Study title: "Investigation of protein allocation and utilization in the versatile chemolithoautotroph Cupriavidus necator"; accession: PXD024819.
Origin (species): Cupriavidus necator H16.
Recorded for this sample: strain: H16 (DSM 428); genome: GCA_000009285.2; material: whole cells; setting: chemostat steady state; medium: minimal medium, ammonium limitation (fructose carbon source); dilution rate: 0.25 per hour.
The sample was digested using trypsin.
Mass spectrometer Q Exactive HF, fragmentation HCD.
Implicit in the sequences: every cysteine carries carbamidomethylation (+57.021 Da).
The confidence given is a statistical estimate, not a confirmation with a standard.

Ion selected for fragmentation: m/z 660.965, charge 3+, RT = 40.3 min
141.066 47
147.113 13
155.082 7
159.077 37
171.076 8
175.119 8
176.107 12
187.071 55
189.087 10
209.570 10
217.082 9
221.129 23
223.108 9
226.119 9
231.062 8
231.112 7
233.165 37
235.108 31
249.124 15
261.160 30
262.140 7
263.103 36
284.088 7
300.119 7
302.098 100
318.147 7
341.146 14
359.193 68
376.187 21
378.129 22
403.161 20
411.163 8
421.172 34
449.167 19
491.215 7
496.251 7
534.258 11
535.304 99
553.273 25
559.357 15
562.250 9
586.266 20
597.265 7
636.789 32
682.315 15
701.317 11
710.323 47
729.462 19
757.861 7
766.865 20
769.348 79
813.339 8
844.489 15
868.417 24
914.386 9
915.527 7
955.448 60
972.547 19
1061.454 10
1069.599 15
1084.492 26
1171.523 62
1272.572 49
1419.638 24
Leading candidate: AN[+0.9840]DFLFTSESVSEGHPDK (98%)
Calculated monoisotopic mass: 1979.8749 Da; Bond coverage: 16 of 17; Source protein: S-adenosylmethionine synthase (metK, Q0KF39); Position in protein: 2-19; Species: Cupriavidus necator
Fragment matches:
141.066 47 unknown
147.113 13 y1
155.082 7 unknown
159.077 37 a2
171.076 8 internal-TS-H2O
175.119 8 unknown
176.107 12 unknown
187.071 55 b2
189.087 10 internal-TS
209.570 10 unknown
217.082 9 internal-SE
221.129 23 internal-FT-CO
223.108 9 unknown
226.119 9 unknown
231.062 8 internal-N[+0.9840]D
231.112 7 internal-FT-H2O
233.165 37 internal-FL-CO
235.108 31 internal-DF-CO
249.124 15 internal-FT
261.160 30 internal-FL
262.140 7 y2
263.103 36 internal-DF
284.088 7 b3-H2O
300.119 7 unknown
302.098 100 b3
318.147 7 unknown
341.146 14 unknown
359.193 68 y3
376.187 21 internal-DFL
378.129 22 internal-N[+0.9840]DF
403.161 20 unknown
411.163 8 internal-SEGH
421.172 34 a4
449.167 19 b4
491.215 7 internal-N[+0.9840]DFL
496.251 7 y4
534.258 11 a5
535.304 99 unknown
553.273 25 y5
559.357 15 unknown
562.250 9 b5
586.266 20 y11 2+
597.265 7 unknown
636.789 32 y12 2+
682.315 15 y6
701.317 11 y13-H2O 2+
710.323 47 y13 2+
729.462 19 unknown
757.861 7 y14-H2O 2+
766.865 20 y14 2+
769.348 79 y7
813.339 8 unknown
844.489 15 unknown
868.417 24 y8
914.386 9 unknown
915.527 7 unknown
955.448 60 y9
972.547 19 unknown
1061.454 10 unknown
1069.599 15 unknown
1084.492 26 y10
1171.523 62 y11
1272.572 49 y12
1419.638 24 y13